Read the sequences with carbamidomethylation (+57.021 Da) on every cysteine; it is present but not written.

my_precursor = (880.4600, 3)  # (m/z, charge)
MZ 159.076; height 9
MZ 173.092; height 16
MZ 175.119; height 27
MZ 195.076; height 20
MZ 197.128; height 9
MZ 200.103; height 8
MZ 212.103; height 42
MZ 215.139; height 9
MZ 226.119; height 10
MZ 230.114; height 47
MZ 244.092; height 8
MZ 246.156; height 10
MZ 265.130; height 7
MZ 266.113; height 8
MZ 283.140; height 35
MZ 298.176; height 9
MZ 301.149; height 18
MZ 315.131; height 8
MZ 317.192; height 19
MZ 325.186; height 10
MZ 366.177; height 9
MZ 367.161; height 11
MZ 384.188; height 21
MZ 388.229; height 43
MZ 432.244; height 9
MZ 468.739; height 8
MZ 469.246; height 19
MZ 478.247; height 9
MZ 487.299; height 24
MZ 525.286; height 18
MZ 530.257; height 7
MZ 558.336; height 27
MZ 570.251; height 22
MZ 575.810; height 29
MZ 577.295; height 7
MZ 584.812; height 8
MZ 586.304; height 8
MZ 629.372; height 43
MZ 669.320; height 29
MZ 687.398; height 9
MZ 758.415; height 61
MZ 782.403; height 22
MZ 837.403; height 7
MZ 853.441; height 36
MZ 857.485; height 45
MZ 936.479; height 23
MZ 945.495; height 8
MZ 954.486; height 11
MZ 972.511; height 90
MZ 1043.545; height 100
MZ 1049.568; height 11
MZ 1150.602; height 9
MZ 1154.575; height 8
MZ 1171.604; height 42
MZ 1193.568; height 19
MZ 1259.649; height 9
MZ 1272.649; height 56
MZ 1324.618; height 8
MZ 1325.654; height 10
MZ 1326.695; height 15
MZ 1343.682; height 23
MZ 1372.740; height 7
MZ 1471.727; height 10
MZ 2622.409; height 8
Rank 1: NPATGEVLATLTQATQADVEAAVAAAR
Assignment confidence: 99%
Elemental formula: C111H187N33O41; Calculated mass: 2638.3562 Da; Error: +0.7 ppm; Intensity explained: 81%; Source protein: Aldehyde dehydrogenase family protein (SPO3368, Q5LN44); Order not shown by the fragments: N1-P2, G5-E6, L11-Q13
Assigned peaks:
mz,ion
159.076,internal-TG
173.092,internal-AT
175.119,y1
195.076,b2-NH3
197.128,internal-TL-H2O
200.103,internal-QA
212.103,b2
215.139,internal-TL
230.114,internal-TQ
246.156,y2
265.130,b3-H2O
266.113,b3-NH3
283.140,b3
301.149,internal-TQA
315.131,internal-QAD
317.192,y3
366.177,b4-H2O
367.161,b4-NH3
384.188,b4
388.229,y4
478.247,y10-NH3^2
487.299,y5
558.336,y6
570.251,b6
586.304,y12^2
629.372,y7
669.320,b7
758.415,y8
782.403,b8
853.441,b9
857.485,y9
936.479,b10-H2O
954.486,b10
972.511,y10
1043.545,y11
1049.568,b11-H2O
1150.602,b12-H2O
1154.575,y12-NH3
1171.604,y12
1272.649,y13
1343.682,y14

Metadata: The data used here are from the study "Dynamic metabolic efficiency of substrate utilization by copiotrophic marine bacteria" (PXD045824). Organisms in this study: Alteromonas macleodii and Ruegeria pomeroyi DSS-3. Sample conditions: strain: DSS-3; material: cells; medium: acetate. The enzyme used for digestion was trypsin. For these measurements the instrument was Orbitrap Fusion.